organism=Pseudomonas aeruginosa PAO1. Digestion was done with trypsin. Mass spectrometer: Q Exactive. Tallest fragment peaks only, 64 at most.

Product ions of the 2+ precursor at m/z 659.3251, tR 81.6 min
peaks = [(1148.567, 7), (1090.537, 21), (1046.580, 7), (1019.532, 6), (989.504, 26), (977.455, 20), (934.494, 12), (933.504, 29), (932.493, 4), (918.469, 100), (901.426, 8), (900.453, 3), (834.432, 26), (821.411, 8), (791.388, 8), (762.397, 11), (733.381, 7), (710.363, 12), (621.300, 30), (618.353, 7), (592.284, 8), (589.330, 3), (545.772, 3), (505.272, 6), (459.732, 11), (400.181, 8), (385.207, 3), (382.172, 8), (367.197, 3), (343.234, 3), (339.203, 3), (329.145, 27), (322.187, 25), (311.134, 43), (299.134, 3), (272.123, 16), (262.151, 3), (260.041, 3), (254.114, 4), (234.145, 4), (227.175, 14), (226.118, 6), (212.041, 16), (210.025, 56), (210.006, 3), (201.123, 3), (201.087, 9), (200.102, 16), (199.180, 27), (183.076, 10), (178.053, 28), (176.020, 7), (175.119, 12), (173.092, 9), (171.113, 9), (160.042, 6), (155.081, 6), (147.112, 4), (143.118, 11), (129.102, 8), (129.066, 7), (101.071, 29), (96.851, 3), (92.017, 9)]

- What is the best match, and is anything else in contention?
  EAQAPSLPSDFR
P(correct): 0.99
Also possible: none in contention

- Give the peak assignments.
  101.071: imm. Q | 173.092: a2 | 175.119: y1 | 183.076: b2-H2O | 200.102: internal-AQ | 201.087: b2 | 201.123: internal-SL | 311.134: b3-H2O | 322.187: y2 | 329.145: b3 | 382.172: b4-H2O | 385.207: internal-SLPS | 400.181: b4 | 459.732: y8^2 | 621.300: y5 | 821.411: y7 | 900.453: y8-H2O | 918.469: y8 | 989.504: y9
Probably co-isolated: LILGESDEVVSR (2+, m/z 658.86): 227.175: b2 | 262.151: y2 | 589.330: y5 | 791.388: y7 | 977.455: y9 | 1090.537: y10